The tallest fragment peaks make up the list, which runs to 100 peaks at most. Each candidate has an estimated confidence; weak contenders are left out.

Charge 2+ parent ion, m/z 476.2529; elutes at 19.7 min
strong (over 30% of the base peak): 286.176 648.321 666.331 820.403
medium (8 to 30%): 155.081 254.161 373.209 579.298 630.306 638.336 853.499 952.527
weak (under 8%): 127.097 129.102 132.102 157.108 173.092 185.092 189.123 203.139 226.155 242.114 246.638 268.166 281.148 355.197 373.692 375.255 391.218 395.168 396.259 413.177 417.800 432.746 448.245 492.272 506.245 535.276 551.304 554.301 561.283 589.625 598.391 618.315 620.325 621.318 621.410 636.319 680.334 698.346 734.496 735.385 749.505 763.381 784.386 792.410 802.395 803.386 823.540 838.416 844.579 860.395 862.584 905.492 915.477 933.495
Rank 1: RPHTSSPGL, probability 99%
Modified residues: none
Formula: C40H66N14O13
Bond coverage: 7 of 8
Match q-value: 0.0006
Source protein: Mediator of RNA polymerase II transcription subunit 26 (MED26, O95402)
Location: 227-235
Protein's organism: Homo sapiens
Precursor neutral mass: 950.491 Da
Residues the ladder does not order: R1-P2
Matched peaks: 132.102 y1, 155.081 int PG, 185.092 int SP, 189.123 y2, 242.114 int SPG, 246.638 b4++, 254.161 b2, 268.166 y3-H2O, 281.148 b5-H2O++, 286.176 y3, 355.197 y4-H2O, 373.209 y4, 391.218 b3, 413.177 int HTSS, 492.272 b4, 551.304 a5, 561.283 y6, 579.298 b5, 638.336 a6, 648.321 b6-H2O, 666.331 b6, 680.334 y7-H2O, 698.346 y7, 735.385 a7, 763.381 b7, 792.410 a8, 802.395 b8-H2O, 803.386 b8-NH3, 820.403 b8
Looks chimeric with: KPKPIGKLA [z=2] - 203.139 y2, 226.155 b2, 598.391 y6, 621.410 b6, 749.505 b7, 823.540 y8, 862.584 b8

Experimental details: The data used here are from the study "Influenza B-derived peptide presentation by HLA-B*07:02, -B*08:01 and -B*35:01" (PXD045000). The sample was obtained from Homo sapiens. The sample: strain: C1R.B*07:02; material: B-lymphoblastoid cells; genotype: transfected with HLA-B*07:02; treatment: uninfected; extract: HLA class I peptides immunopurified with W6/32 antibody; fraction: pool 8. Take into account that no protease digestion was applied to these peptides. MS instrument: Q Exactive.